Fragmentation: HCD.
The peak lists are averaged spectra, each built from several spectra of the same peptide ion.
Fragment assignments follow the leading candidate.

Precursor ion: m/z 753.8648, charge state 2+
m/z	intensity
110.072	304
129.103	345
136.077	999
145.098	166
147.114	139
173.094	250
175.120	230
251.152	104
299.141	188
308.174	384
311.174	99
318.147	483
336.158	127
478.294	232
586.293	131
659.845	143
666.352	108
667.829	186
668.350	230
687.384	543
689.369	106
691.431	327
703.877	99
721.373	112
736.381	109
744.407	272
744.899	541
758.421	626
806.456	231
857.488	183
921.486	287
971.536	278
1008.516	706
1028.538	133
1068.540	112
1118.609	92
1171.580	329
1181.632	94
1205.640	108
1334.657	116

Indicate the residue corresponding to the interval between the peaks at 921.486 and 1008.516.
Between the peaks lies a gap of 87.030, matching serine (S), for which the residue mass is 87.032.

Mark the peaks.
136.077 -> Imm-Y; 1008.516 -> y9; 318.147 -> b3-H2O; 129.103 -> y1-H2O; 1171.580 -> y10; 691.431 -> y6; 921.486 -> y8; 173.094 -> b2; 806.456 -> y7; 667.829 -> y11^2; 145.098 -> a2; 147.114 -> y1; 586.293 -> y10^2; 336.158 -> b3; 1334.657 -> y11

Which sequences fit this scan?
ATYYSN[Deamidated]DFRAGLK
Estimated probability: 99%
Could also be: n/a

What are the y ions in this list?
y1, y6, y7, y8, y9, y10 and y11.

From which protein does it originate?
Elongation factor P (efp, P0A6N4), residues 2 to 14.

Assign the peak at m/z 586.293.
The signal at m/z 586.293 corresponds to y10^2, namely the last 10 residues (YSNDFRAGLK), charge 2+.